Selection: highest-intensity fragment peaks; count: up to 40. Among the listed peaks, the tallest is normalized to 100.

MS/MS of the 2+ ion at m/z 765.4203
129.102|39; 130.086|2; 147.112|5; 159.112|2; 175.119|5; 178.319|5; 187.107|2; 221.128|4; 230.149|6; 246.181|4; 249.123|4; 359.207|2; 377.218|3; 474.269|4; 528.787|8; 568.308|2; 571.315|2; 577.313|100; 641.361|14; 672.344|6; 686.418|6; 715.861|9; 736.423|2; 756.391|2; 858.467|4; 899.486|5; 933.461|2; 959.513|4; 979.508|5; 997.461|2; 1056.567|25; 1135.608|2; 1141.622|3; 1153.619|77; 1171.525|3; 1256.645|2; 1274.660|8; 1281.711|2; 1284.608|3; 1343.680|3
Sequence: FTKPPTGDVLAIDR
Reliability: confident
Monoisotopic mass: 1528.8249 Da
Precursor mass error: +0.7 ppm
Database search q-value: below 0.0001
Stretches of unproven order: F1-T2, G7-D8, V9-L10, A11-D13
Interpreted peaks:
175.119: y1
686.418: y6
858.467: y8
959.513: y9
1153.619: y11
577.313: y11++
1281.711: y12
641.361: y12++
249.123: b2
377.218: b3
474.269: b4
1056.567: b10
528.787: b10++
1135.608: y11-H2O
568.308: y11-H2O++
359.207: b3-H2O
221.128: a2
230.149: internal-TK
Apparently also in the isolation window: VSSDGGKYFETLVK (2+), giving y1 147.112, b2 187.107, y2 246.181, y6 736.423, y7 899.486, y10 1141.622, b11 1171.525, y11 1256.645, b12 1284.608, y12 1343.680

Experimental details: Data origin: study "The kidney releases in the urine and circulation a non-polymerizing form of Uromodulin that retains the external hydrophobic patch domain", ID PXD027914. Immunoprecipitation with anti-THP+EHP antibody; urea denaturation, TCEP reduction, chloroacetamide alkylation, PNGase F deglycosylation, trypsin/LysC or chymotrypsin digestion, C18 cleanup; Orbitrap Fusion Lumos (CID or EThcD) or Exploris 480 with FAIMS. The sample: organism: Homo sapiens; method: Orbitrap Fusion Lumos, trypsin digest, EThcD. Protease used: trypsin. Which fragmentation method? HCD.